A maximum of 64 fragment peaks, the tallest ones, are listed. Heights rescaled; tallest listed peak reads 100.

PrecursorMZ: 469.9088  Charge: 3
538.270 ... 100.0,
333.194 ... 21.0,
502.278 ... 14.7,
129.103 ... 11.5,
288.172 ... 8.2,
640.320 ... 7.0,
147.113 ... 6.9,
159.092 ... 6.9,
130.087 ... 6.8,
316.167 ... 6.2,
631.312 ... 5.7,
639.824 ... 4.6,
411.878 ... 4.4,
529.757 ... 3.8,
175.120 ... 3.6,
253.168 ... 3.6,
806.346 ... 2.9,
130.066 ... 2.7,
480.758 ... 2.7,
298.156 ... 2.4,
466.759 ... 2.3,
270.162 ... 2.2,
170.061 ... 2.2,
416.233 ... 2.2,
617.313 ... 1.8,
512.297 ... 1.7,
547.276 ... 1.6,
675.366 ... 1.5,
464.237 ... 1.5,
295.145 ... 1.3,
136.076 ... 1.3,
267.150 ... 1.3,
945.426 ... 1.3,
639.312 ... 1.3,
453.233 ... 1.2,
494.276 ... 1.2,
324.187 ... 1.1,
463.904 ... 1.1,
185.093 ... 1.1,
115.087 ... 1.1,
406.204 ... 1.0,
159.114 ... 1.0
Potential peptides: {"IRNQYREDWK": "99%"}
Bonds covered: 6 of 9
Taxon: Homo sapiens
Stretches of unproven order: I1-Q4
What each peak is: y1 at 147.11; y2 at 333.19; b4 at 512.30; b5 at 675.37; b6++ at 416.23; b7++ at 480.76; b8++ at 538.27; b9++ at 631.31; y1-H2O at 129.10; y1-NH3 at 130.09; y2-NH3 at 316.17; y9-NH3++ at 639.31; b2-NH3 at 253.17; b8-NH3++ at 529.76; prec-H2O+++ at 463.90; prec-NH3+++ at 464.24; Y immonium at 136.08; W immonium at 159.09

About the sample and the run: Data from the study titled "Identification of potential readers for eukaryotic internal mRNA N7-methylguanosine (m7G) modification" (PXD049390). The sample originates from Homo sapiens. Recorded for this sample: strain: HepG2; material: cell lysate; extract: biotinylated RNA probe streptavidin pull-down; fraction: gel band 03. Digestion enzyme: trypsin. Spectrometer: Orbitrap Fusion Lumos.